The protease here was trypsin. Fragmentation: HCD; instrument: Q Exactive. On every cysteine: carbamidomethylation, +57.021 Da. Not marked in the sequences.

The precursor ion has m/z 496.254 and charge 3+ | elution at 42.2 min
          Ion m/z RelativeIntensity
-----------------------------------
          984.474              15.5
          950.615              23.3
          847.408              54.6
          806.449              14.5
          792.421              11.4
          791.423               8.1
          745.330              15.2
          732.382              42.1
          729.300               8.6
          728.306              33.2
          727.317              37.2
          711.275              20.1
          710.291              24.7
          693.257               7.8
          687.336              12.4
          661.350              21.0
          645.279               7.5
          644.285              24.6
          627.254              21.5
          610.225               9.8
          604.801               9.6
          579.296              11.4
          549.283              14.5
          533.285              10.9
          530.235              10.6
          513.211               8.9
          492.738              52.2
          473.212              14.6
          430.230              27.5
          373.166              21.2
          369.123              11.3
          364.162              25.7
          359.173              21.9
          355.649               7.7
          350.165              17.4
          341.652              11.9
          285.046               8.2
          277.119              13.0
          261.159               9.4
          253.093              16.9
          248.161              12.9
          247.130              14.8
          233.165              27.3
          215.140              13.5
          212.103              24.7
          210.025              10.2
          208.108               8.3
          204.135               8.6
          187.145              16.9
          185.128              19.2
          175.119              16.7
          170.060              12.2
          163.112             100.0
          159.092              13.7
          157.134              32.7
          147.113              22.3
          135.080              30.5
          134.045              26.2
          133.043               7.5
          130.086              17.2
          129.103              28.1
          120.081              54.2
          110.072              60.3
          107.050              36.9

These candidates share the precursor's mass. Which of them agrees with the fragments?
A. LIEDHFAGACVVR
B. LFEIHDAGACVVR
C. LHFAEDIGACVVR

Option B.

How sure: 99%
Fragment ions:
- 110.072: imm(H)
- 120.081: imm(F)
- 133.043: imm(C(cam))
- 175.119: y1
- 233.165: a2
- 261.159: b2
- 359.173: internal CVV
- 492.738: y9++
- 533.285: y4
- 549.283: y10++
- 604.801: y11-H2O++
- 661.350: y6
- 687.336: y12++
- 732.382: y7
- 847.408: y8
- 984.474: y9